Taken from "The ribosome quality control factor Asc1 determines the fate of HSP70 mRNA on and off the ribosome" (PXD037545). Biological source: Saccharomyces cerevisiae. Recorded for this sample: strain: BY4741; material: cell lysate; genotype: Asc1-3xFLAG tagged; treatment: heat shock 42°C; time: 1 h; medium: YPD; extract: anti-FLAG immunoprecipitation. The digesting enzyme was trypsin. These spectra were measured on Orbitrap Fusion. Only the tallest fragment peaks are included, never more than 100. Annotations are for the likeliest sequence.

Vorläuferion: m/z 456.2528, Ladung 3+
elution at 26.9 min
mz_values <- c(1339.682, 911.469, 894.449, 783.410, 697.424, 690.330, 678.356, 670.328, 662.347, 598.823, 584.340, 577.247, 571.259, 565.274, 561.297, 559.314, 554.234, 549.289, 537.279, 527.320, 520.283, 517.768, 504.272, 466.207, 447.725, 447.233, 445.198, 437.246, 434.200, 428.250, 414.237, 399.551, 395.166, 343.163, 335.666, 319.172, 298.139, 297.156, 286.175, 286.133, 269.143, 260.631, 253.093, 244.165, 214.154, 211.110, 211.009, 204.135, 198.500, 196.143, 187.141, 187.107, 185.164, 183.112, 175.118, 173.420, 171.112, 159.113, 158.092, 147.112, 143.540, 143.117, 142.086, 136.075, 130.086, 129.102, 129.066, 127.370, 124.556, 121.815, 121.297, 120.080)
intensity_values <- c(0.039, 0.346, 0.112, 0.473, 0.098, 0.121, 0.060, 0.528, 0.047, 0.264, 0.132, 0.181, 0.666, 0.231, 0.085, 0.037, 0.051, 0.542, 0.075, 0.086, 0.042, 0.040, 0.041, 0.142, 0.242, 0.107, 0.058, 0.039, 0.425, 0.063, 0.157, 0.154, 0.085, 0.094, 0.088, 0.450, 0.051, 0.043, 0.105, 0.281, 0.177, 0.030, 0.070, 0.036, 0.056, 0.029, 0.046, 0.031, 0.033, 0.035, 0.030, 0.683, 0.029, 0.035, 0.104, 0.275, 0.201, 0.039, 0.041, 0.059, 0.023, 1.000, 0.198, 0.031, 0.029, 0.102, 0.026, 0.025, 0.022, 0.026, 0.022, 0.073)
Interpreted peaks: 143.12 a2, 158.09 y1-NH3, 171.11 b2, 175.12 y1, 253.09 internal HD, 286.13 y5²⁺, 286.18 internal VK(cm), 319.17 y3, 335.67 y6²⁺, 399.55 y10³⁺, 414.24 internal VK(cm)Q, 428.25 internal K(cm)QI, 434.20 y4, 437.25 y11³⁺, 447.23 y8-H2O²⁺, 447.73 y8-NH3²⁺, 527.32 internal IVK(cm)Q, 549.29 y9²⁺, 554.23 y5-NH3, 571.26 y5, 584.34 b5, 598.82 y10²⁺, 670.33 y6, 697.42 b6, 783.41 y7, 894.45 y8-NH3, 911.47 y8
Peptide candidates:
1) GIVK(cm)QIVHDSGR - 75%